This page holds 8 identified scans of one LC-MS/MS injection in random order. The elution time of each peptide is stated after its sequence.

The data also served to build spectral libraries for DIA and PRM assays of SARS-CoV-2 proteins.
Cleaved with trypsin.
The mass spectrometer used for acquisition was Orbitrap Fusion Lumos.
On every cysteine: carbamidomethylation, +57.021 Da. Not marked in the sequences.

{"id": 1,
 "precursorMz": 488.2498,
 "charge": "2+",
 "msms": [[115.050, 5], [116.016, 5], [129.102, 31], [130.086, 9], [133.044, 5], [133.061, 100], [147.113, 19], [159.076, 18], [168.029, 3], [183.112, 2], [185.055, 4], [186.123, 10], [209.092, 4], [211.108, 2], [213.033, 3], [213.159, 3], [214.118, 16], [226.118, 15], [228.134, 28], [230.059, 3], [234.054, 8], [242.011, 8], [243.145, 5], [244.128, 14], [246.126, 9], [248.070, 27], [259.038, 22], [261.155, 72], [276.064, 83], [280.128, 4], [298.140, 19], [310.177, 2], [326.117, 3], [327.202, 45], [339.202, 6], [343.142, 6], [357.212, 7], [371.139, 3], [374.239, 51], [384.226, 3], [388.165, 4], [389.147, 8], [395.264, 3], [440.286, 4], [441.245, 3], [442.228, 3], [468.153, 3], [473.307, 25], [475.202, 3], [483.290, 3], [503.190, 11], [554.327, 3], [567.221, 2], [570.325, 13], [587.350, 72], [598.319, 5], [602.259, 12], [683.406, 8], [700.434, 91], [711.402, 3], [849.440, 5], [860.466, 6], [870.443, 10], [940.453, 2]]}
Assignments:
147.11: y1 +K
261.16: y2 +N
374.24: y3 +L
473.31: y4 +V
587.35: y5 +N
700.43: y6 +L
860.47: y7 +C
276.06: b2 +DC
389.15: b3 +L
503.19: b4 +N
602.26: b5 +V
129.10: y1-18
130.09: y1-17
243.15: y2-18
244.13: y2-17
357.21: y3-17
570.33: y5-17
683.41: y6-17
371.14: b3-18
248.07: a2
186.12: internal NV-28
213.16: internal VL
214.12: internal NV
228.13: internal LN
327.20: internal LNV
388.17: internal CLN
440.29: internal LNVL
441.25: internal NVLN
133.04: C(cam) immonium
Putative peptide: DCLNVLNK
Assignment confidence: confident, 99%
Eluted at 8.1 min

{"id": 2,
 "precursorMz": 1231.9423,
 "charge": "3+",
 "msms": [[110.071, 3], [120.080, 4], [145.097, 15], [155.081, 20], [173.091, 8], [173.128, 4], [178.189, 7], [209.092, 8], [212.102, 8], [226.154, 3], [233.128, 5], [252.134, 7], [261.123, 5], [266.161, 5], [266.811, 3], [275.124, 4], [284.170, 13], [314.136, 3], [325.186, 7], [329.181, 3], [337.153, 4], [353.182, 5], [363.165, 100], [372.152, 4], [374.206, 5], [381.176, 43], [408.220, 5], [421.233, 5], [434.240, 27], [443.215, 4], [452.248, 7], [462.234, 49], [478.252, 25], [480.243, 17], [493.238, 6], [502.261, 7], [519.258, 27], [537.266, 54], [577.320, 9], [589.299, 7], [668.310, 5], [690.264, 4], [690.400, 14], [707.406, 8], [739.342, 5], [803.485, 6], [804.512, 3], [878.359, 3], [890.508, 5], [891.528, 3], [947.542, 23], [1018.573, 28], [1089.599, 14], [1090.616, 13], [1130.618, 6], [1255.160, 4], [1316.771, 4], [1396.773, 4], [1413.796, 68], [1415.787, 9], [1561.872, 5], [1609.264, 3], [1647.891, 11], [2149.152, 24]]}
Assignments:
284.17: y2 +HK
421.23: y3 +H
478.25: y4 +G
577.32: y5 +V
690.40: y6 +L
803.49: y7 +L
890.51: y8 +S
947.54: y9 +G
1018.57: y10 +A
1413.80: y14
707.41: y14(2+)
1647.89: y16 +SF
2149.15: y20
209.09: b2 +[Gln->pyro-Glu]-QP
381.18: b4 +AT
480.24: b5 +V
537.27: b6 +G
668.31: b7 +M
739.34: b8 +A
266.16: y2-18
1396.77: y14-17
363.17: b4-18
462.23: b5-18
519.26: b6-18
252.13: a3
353.18: a4
452.25: a5
145.10: internal AT-28
155.08: internal AT-18
173.09: internal AT
212.10: internal PN
233.13: internal PY-28
261.12: internal PY
275.12: internal HH
325.19: internal PNL
329.18: internal LQS
372.15: internal AEGN
374.21: internal PYL
589.30: internal PYLQS
110.07: H immonium
120.08: F immonium
Putative peptide: [Gln->pyro-Glu]-QPATVGMAEGNFSGSQPYLQSFPNLAAGSLLVGHHK
Assignment confidence: confident, 99%
Eluted at 15.9 min

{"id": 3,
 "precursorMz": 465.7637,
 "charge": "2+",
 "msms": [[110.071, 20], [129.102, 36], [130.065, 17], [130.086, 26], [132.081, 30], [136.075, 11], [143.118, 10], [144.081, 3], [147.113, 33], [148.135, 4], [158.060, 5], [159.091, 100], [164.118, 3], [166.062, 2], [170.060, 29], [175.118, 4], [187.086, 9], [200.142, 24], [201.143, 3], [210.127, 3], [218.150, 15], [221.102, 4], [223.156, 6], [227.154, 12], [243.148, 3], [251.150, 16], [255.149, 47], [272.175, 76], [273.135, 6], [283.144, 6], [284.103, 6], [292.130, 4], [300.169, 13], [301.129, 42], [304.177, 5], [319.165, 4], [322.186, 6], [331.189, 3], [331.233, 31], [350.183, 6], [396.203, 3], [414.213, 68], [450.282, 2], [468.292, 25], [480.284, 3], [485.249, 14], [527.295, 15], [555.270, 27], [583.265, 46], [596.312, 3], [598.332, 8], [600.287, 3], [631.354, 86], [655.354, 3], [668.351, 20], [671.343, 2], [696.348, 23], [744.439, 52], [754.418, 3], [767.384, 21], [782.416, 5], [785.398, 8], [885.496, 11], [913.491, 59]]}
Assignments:
147.11: y1 +K
218.15: y2 +A
331.23: y3 +L
468.29: y4 +H
631.35: y5 +Y
744.44: y6 +L
300.17: b2 +WL
600.29: b4 +YH
129.10: y1-18
130.09: y1-17
450.28: y4-18
272.18: a2
223.16: internal HL-28
251.15: internal HL
273.14: internal YH-28
301.13: internal YH
322.19: internal HLA
414.21: internal LYH
485.25: internal YHLA
527.30: internal LYHL
110.07: H immonium
136.08: Y immonium
159.09: W immonium
Putative peptide: WLYHLAK
Assignment confidence: confident, 99%
Eluted at 7.1 min

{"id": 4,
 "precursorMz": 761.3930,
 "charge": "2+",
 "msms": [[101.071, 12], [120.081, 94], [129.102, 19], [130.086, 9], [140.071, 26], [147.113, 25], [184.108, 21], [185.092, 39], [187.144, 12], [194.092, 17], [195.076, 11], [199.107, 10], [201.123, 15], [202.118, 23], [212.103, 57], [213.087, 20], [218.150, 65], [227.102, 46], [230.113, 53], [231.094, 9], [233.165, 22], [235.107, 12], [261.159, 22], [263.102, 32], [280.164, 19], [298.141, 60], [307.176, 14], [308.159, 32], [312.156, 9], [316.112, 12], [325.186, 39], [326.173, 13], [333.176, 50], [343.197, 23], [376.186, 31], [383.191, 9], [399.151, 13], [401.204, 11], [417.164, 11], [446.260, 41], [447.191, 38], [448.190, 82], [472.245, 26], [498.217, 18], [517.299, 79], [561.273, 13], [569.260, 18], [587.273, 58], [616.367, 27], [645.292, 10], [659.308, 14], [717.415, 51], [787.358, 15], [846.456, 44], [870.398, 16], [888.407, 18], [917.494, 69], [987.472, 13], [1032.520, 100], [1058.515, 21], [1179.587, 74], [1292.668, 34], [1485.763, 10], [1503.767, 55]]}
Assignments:
147.11: y1 +K
218.15: y2 +A
333.18: y3 +D
446.26: y4 +L
517.30: y5 +A
616.37: y6 +V
717.42: y7 +T
846.46: y8 +E
917.49: y9 +A
1032.52: y10 +D
1179.59: y11 +F
1292.67: y12 +L
230.11: b2 +QT
343.20: b3 +L
129.10: y1-18
130.09: y1-17
201.12: y2-17
212.10: b2-18
213.09: b2-17
325.19: b3-18
326.17: b3-17
659.31: b6-17
787.36: b7-18
888.41: b8-18
987.47: b9-18
1058.52: b10-18
101.07: a1
202.12: a2
233.17: internal LF-28
235.11: internal FD-28
261.16: internal LF
263.10: internal FD
316.11: internal DAE
376.19: internal LFD
401.20: internal AETV
417.16: internal DAET
120.08: F immonium
Putative peptide: QTLFDAETVALDAK
Assignment confidence: confident, 99%
Eluted at 12.7 min

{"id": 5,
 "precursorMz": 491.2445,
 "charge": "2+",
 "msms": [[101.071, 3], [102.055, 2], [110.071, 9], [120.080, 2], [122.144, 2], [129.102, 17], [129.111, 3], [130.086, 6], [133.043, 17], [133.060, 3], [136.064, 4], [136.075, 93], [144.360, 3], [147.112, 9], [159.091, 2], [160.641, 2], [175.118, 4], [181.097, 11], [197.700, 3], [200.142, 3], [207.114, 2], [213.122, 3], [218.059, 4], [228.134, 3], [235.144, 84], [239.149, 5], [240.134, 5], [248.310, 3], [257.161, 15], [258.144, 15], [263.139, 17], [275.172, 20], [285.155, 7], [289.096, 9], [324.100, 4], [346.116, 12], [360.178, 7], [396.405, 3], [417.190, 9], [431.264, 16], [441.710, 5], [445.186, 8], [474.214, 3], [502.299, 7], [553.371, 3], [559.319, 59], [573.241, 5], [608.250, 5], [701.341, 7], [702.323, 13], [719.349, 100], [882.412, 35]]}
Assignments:
147.11: y1 +K
275.17: y2 +Q
431.26: y4 +GV
502.30: y5 +A
559.32: y6 +G
719.35: y7 +C
360.18: y7(2+)
882.41: y8 +Y
441.71: y8(2+)
263.14: b2 +VY
608.25: b6
129.10: y1-18
130.09: y1-17
257.16: y2-18
258.14: y2-17
702.32: y7-17
235.14: a2
218.06: internal CG
228.13: internal VQ
285.16: internal GVQ
289.10: internal CGA
324.10: internal YC
346.12: internal CGAG
101.07: Q immonium
133.04: C(cam) immonium
136.08: Y immonium
Putative peptide: VYCGAGVQK
Assignment confidence: confident, 99%
Eluted at 3.6 min

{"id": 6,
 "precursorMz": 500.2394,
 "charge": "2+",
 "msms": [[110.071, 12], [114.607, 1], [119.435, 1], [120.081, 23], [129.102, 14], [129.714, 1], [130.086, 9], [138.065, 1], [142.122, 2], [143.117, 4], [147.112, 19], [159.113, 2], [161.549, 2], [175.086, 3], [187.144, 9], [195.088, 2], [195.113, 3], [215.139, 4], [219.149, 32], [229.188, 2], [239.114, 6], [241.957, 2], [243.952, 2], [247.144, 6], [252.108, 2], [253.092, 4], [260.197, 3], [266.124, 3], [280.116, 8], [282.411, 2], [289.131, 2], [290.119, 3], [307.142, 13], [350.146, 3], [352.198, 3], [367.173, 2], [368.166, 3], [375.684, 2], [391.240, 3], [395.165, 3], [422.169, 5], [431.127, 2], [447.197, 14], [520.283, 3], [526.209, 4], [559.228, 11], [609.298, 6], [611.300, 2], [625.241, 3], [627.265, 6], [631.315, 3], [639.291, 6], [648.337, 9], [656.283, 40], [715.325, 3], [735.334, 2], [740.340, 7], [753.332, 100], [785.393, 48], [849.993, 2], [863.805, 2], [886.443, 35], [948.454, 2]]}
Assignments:
147.11: y1 +K
307.14: y2 +C
422.17: y3 +D
559.23: y4 +H
280.12: y4(2+)
656.28: y5 +P
753.33: y6 +P
247.14: b2 +FV
129.10: y1-18
130.09: y1-17
289.13: y2-18
290.12: y2-17
368.17: y6-18(2+)
219.15: a2
195.11: internal PP
253.09: internal HD
350.15: internal PHD
447.20: internal PPHD
110.07: H immonium
120.08: F immonium
Putative peptide: FVPPHDCK
Assignment confidence: confident, 99%
Eluted at 3.4 min

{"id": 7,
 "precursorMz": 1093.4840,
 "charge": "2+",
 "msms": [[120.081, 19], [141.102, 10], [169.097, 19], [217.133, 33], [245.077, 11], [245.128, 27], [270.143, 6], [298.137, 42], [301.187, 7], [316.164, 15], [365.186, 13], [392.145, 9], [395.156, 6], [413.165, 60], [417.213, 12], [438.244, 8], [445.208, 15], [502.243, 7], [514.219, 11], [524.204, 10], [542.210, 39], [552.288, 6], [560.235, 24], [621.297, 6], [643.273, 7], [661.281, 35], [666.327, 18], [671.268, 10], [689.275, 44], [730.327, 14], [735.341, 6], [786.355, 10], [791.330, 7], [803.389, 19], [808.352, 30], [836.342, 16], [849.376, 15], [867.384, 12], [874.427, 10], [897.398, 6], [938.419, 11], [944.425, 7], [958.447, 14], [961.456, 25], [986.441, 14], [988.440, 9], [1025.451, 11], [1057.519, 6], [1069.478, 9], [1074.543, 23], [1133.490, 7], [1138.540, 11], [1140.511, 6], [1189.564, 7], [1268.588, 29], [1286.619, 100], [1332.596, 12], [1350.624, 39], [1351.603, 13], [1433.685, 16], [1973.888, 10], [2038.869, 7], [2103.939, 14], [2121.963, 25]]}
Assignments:
365.19: y3 +M[Oxidation]AK
502.24: y4 +H
730.33: y6 +NN
867.38: y7 +H
938.42: y8 +A
1025.45: y9 +S
1138.54: y10 +L
1350.62: y12 +PD
2038.87: y18
245.13: b2 +FP
316.16: b3 +A
445.21: b4 +E
560.24: b5 +D
689.28: b6 +E
836.34: b7 +F
301.19: y3-64
438.24: y4-64
552.29: y5-64
666.33: y6-64
803.39: y7-64
874.43: y8-64
961.46: y9-64
1074.54: y10-64
1189.56: y11-64
1286.62: y12-64
1332.60: y12-18
1433.69: y13-64
671.27: b6-18
217.13: a2
417.21: a4
661.28: a6
808.35: a7
298.14: internal PAE
392.15: internal DEF
413.17: internal PAED
542.21: internal PAEDE
621.30: internal PDLSAH
120.08: F immonium
Putative peptide: FPAEDEFPDLSAHNNHM[Oxidation]AK
Assignment confidence: confident, 99%
Eluted at 8.2 min

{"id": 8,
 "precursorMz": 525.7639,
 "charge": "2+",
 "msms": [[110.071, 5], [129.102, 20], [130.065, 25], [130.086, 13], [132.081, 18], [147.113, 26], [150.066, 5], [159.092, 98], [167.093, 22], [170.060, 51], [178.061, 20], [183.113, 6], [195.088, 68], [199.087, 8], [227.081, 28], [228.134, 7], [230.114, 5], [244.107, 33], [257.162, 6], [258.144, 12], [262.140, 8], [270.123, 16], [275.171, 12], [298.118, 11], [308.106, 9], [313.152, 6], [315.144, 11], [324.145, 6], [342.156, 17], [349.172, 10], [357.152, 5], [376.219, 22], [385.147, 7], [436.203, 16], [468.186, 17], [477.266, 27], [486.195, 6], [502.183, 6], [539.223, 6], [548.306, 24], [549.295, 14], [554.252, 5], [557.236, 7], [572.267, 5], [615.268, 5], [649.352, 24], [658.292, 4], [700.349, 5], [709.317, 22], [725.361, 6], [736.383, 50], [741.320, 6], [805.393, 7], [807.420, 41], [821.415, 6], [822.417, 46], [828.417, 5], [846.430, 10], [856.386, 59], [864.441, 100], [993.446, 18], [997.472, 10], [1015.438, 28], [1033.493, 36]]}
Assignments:
147.11: y1 +K
275.17: y2 +Q
376.22: y3 +T
477.27: y4 +T
548.31: y5 +A
649.35: y6 +T
736.38: y7 +S
807.42: y8 +A
864.44: y9 +G
244.11: b2 +WG
315.14: b3 +A
129.10: y1-18
130.09: y1-17
257.16: y2-18
258.14: y2-17
846.43: y9-18
230.11: internal TQ
159.09: W immonium
Putative peptide: WGASTATTQK
Assignment confidence: confident, 99%
Eluted at 4.3 min